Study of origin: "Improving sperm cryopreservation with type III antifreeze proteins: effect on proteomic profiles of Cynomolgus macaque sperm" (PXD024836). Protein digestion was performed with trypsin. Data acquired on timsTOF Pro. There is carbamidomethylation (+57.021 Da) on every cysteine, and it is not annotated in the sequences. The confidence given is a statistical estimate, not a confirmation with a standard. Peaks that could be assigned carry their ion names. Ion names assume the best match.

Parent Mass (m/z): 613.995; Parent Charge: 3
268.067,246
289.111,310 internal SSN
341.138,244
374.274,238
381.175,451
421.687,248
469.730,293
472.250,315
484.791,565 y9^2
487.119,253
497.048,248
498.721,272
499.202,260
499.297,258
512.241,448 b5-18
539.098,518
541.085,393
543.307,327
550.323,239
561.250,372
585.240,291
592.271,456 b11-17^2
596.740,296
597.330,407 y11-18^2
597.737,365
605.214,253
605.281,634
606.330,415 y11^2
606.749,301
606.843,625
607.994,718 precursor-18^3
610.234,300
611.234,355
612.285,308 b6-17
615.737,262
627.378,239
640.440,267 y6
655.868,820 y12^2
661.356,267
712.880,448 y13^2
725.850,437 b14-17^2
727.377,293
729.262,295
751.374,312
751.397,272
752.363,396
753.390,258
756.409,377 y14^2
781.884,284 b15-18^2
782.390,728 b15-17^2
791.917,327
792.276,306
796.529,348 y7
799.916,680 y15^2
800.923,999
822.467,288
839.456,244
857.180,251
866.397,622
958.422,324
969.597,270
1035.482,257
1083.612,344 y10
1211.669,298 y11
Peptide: QLSSNVQDGDRPLGILK [high, 99%]
Calculated monoisotopic mass: 1838.9850 Da; Explained intensity: 36%; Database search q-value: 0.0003; Precursor neutral mass: 1838.963 Da